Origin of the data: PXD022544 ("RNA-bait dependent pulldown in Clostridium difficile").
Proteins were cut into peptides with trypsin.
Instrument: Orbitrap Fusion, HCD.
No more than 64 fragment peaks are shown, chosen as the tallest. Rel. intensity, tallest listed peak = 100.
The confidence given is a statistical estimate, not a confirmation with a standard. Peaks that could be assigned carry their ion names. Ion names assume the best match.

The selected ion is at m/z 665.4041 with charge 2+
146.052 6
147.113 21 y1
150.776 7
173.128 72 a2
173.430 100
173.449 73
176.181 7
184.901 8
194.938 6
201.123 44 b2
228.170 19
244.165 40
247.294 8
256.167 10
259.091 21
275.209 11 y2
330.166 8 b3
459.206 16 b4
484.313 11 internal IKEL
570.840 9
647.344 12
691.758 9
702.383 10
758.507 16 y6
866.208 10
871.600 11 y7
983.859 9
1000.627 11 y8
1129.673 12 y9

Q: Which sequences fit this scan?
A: SIEEIKELIKK (0.99)

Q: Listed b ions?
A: b2, b3 and b4.